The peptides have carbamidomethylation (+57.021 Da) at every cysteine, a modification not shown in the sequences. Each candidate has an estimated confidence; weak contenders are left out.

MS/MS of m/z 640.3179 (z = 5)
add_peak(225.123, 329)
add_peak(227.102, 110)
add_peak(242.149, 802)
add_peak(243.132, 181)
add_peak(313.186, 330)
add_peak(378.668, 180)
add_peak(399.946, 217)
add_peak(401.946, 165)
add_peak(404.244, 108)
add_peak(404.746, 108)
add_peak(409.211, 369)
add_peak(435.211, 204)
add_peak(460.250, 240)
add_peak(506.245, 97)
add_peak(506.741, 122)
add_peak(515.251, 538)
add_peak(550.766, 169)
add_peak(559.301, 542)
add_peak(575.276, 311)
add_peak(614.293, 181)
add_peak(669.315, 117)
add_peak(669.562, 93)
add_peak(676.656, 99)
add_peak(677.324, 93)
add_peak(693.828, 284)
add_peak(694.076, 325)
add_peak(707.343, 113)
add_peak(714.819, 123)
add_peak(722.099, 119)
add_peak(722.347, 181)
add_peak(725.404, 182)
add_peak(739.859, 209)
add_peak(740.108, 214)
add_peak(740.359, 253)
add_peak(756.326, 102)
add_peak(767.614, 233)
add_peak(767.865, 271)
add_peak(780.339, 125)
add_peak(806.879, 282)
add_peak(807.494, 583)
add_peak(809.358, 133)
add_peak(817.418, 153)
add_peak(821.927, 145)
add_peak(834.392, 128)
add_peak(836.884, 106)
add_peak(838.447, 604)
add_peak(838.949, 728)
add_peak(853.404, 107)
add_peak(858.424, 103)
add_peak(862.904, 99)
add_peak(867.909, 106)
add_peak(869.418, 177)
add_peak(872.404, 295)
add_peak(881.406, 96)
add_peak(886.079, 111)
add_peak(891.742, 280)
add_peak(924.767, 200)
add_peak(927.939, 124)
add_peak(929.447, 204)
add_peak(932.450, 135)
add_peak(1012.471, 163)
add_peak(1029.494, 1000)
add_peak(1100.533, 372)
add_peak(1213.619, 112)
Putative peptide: LQAIVDSAEKDGVHFDQMIAPDNKDGQQK (99%)
Modified residues: none
Formula: C136H217N39O48S
Explained intensity: 40%
Protein match: Insulin-cleaving metalloproteinase outer membrane protein (icmP, Q9HW32)
Position in protein: 382-410
Precursor neutral mass: 3196.553 Da
Fragment annotation:
add_peak(225.123, 329) b2-NH3
add_peak(227.102, 110) unassigned
add_peak(242.149, 802) b2
add_peak(243.132, 181) unassigned
add_peak(313.186, 330) b3
add_peak(378.668, 180) unassigned
add_peak(399.946, 217) unassigned
add_peak(401.946, 165) unassigned
add_peak(404.244, 108) unassigned
add_peak(404.746, 108) unassigned
add_peak(409.211, 369) y7^2+
add_peak(435.211, 204) unassigned
add_peak(460.250, 240) y4
add_peak(506.245, 97) y9-H2O^2+
add_peak(506.741, 122) y9-NH3^2+
add_peak(515.251, 538) y9^2+
add_peak(550.766, 169) y10^2+
add_peak(559.301, 542) unassigned
add_peak(575.276, 311) y5
add_peak(614.293, 181) unassigned
add_peak(669.315, 117) unassigned
add_peak(669.562, 93) unassigned
add_peak(676.656, 99) y18^3+
add_peak(677.324, 93) unassigned
add_peak(693.828, 284) unassigned
add_peak(694.076, 325) unassigned
add_peak(707.343, 113) unassigned
add_peak(714.819, 123) unassigned
add_peak(722.099, 119) unassigned
add_peak(722.347, 181) unassigned
add_peak(725.404, 182) unassigned
add_peak(739.859, 209) unassigned
add_peak(740.108, 214) unassigned
add_peak(740.359, 253) unassigned
add_peak(756.326, 102) unassigned
add_peak(767.614, 233) unassigned
add_peak(767.865, 271) unassigned
add_peak(780.339, 125) unassigned
add_peak(806.879, 282) unassigned
add_peak(807.494, 583) unassigned
add_peak(809.358, 133) unassigned
add_peak(817.418, 153) y7
add_peak(821.927, 145) unassigned
add_peak(834.392, 128) unassigned
add_peak(836.884, 106) unassigned
add_peak(838.447, 604) unassigned
add_peak(838.949, 728) unassigned
add_peak(853.404, 107) y23^3+
add_peak(858.424, 103) unassigned
add_peak(862.904, 99) unassigned
add_peak(867.909, 106) y15^2+
add_peak(869.418, 177) unassigned
add_peak(872.404, 295) unassigned
add_peak(881.406, 96) unassigned
add_peak(886.079, 111) unassigned
add_peak(891.742, 280) y24^3+
add_peak(924.767, 200) y25^3+
add_peak(927.939, 124) unassigned
add_peak(929.447, 204) unassigned
add_peak(932.450, 135) y8
add_peak(1012.471, 163) y9-NH3
add_peak(1029.494, 1000) y9
add_peak(1100.533, 372) y10
add_peak(1213.619, 112) y11

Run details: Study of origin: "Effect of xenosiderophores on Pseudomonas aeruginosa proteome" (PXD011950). The sample analysed here came from Pseudomonas aeruginosa PAO1. Cells lysed by sonication; protein precipitated with ammonium acetate in methanol, reduced, alkylated and digested with trypsin; nanoLC-MS/MS on an EASY-nLC 1000 with a Q Exactive Plus, label-free shotgun proteomics. Experimental condition: strain: PAO1; material: cell lysate; medium: iron-starvation medium. Peptides were produced with trypsin as the protease.